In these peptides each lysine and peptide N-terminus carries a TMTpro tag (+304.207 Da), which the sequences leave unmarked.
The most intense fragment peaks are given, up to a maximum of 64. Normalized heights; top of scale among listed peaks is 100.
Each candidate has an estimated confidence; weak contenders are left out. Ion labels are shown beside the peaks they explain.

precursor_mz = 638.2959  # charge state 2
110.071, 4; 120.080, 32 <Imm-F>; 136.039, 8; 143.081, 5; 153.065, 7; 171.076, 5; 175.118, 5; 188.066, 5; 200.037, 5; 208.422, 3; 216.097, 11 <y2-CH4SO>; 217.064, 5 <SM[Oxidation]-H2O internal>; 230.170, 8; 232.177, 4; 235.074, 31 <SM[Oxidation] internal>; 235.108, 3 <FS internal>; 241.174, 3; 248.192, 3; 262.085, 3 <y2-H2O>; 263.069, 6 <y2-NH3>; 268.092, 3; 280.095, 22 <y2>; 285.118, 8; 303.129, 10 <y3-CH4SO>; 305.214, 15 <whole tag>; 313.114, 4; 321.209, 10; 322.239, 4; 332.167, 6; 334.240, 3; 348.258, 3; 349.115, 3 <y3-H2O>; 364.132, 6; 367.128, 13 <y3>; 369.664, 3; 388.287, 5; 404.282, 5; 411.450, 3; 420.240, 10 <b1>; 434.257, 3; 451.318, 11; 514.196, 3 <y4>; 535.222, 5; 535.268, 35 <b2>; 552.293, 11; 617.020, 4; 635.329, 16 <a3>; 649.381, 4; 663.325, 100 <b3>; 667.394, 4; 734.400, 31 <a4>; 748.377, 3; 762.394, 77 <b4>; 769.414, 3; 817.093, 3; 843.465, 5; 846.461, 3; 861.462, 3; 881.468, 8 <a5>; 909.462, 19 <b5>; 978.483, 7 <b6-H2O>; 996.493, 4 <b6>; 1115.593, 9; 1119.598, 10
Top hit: DDQVFSM[Oxidation]N
Confidence in the match: 0.99
Next best: n/a
Modifications: oxidation on M7; Monoisotopic mass: 1274.5774 Da; Error: -0.1 ppm; Matched intensity: 69%; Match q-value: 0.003; Source protein: Myosin-4 (Myh4, Q5SX39); Taxon: Mus musculus; Residues whose order the peaks leave open: M7-N8

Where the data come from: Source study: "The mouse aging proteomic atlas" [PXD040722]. Organism(s): Mus musculus. The sample: strain: C57BL/6J; genotype: wild type; mixed in run: ages 6, 15, 24 and 30 months. Cleaved with trypsin. The instrument was Orbitrap Fusion Lumos.